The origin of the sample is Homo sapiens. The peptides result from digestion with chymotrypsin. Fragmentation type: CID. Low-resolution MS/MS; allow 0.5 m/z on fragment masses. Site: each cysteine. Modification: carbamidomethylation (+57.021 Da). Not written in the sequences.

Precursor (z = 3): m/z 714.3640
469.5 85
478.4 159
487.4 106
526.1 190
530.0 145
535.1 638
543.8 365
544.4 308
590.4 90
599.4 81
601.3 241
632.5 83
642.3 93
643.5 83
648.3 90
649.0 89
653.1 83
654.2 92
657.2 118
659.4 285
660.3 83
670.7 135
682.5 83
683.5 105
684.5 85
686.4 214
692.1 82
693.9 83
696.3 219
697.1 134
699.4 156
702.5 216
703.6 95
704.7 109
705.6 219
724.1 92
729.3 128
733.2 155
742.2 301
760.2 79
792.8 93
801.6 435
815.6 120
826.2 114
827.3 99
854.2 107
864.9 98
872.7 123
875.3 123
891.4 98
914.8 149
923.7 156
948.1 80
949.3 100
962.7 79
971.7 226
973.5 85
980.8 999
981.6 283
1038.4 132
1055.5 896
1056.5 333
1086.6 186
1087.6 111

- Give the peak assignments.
  659.4	y5
1055.5	y9
973.5	b9
487.4	b9^2
1086.6	b10 +L
543.8	b10^2
657.2	b12^2 +PE
742.2	b14^2 +GI
815.6	b15^2 +F
923.7	b17^2 +DT
980.8	b18^2 +N
962.7	y17-NH3^2
535.1	b10-H2O^2
660.3	y5 M+1
1056.5	y9 M+1
1087.6	b10 M+1

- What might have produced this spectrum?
  SLSKNQLTTLPEGIFDTNY
Probability: 99%

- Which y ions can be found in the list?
  y5 and y9.